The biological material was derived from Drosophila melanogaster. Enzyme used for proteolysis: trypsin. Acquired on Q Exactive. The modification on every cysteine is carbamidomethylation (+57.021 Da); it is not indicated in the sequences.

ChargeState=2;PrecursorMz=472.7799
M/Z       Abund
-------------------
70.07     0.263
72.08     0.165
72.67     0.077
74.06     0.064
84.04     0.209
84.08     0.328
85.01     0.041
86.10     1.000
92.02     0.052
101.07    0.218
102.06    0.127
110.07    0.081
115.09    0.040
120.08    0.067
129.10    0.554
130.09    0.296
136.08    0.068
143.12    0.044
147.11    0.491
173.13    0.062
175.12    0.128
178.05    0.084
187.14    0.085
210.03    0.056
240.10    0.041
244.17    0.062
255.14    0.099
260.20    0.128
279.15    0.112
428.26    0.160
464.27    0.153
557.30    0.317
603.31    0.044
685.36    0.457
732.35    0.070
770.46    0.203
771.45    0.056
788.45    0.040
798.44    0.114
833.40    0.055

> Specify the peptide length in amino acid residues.
A total of 8 residues.

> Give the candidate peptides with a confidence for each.
RSALEQIK
Match probability: 99%
Not ruled out: nothing close

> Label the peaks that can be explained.
immonium E-H2O 84.04
immonium K-NH3 84.08
immonium L/I 86.10
immonium Q 101.07
immonium E 102.06
y1-H2O 129.10
y1-NH3 130.09
y1 147.11
y2 260.20
b5++ 279.15
b4 428.26
parent-NH3++ 464.27
b5 557.30
b6 685.36
a7 770.46
y7 788.45
b7 798.44

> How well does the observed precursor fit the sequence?
The theoretical value, m/z 472.7798, yields a relative error of +0.2 ppm.

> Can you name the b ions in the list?
b4, b5, b6 and b7.